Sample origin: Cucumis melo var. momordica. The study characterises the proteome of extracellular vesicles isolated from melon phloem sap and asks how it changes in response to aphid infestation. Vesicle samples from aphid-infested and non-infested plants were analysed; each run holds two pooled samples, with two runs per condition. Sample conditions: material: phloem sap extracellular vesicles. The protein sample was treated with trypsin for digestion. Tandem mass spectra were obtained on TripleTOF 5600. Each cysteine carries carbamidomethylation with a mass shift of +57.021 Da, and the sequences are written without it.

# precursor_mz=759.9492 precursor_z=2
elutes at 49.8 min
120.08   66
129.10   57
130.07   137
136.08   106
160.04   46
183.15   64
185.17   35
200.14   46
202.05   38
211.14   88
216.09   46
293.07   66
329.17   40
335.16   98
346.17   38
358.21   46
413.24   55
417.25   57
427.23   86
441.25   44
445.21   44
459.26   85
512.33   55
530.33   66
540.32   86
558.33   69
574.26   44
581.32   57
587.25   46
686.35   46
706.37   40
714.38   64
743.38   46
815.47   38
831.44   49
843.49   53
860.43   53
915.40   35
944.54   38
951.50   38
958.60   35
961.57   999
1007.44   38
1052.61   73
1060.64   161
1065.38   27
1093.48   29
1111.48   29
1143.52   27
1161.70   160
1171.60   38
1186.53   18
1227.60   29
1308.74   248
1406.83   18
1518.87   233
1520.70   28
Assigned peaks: 120.08 (imm. F), 129.10 (y1-H2O), 183.15 (a2), 211.14 (b2), 346.17 (internal PFT), 358.21 (b3), 441.25 (b4-H2O), 459.26 (b4), 540.32 (b5-H2O), 558.33 (b5), 944.54 (y9-NH3), 961.57 (y9), 1060.64 (y10), 1161.70 (y11), 1308.74 (y12)
Putative peptide: LPFTVPALVFSSLK
Conf.: strong, 90%
Formula: C75H119N15O18; Monoisotopic mass: 1517.8858 Da; Precursor error: -1.3 ppm; Matched intensity: 50%; Backbone bonds with an ion: 4 of 13; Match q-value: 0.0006; Source protein: Vacuolar protein sorting-associated protein 35 (E5676_scaffold139G00570, A0A5A7UCN0); Protein positions: 519-532; Species: Cucumis melo; Precursor neutral mass: 1517.884 Da; Order not fixed by the main ion series: L1-P2, P6-K14